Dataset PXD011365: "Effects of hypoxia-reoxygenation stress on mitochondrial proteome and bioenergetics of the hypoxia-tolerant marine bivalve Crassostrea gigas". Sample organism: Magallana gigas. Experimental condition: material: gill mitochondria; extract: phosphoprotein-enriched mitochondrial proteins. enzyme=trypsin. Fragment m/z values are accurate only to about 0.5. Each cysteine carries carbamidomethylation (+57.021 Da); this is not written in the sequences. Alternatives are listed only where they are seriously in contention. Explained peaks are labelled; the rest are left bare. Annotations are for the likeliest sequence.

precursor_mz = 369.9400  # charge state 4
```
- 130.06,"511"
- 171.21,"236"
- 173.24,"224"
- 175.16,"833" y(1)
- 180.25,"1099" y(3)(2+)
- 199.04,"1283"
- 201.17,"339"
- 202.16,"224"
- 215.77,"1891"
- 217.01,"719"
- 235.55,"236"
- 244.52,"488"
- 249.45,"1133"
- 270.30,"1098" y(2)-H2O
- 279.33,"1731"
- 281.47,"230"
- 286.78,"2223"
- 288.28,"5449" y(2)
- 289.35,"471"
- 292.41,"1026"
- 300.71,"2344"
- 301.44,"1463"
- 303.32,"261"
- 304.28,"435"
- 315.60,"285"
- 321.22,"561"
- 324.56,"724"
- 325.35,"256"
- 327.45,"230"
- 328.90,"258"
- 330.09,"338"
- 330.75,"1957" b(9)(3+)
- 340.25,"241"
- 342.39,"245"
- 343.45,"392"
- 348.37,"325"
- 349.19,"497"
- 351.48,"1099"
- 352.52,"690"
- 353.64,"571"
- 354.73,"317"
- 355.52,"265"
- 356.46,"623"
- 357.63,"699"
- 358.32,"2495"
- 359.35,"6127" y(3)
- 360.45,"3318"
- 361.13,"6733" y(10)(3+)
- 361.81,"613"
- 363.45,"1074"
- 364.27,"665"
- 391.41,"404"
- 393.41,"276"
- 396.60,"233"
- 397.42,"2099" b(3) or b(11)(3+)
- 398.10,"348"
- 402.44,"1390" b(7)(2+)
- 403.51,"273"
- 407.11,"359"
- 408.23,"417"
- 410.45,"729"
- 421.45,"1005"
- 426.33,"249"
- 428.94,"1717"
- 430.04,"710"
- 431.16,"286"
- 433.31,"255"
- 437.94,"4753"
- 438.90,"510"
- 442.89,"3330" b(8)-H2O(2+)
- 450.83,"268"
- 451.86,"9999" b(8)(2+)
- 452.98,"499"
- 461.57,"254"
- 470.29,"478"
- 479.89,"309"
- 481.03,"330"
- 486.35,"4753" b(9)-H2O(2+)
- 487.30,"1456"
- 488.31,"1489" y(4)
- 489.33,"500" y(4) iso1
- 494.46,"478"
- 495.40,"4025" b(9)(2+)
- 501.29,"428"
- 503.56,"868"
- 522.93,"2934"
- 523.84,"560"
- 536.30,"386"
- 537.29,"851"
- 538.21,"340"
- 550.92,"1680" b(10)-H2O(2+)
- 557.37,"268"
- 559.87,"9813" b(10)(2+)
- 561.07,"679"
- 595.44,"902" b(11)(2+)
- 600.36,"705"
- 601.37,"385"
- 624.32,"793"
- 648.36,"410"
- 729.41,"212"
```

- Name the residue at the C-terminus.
  R, arginine.

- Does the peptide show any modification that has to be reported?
  Nope.

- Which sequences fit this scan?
  VCHAHPTVSEALR
How sure: firm

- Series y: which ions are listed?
  y1, y2, y3, y4 and y10.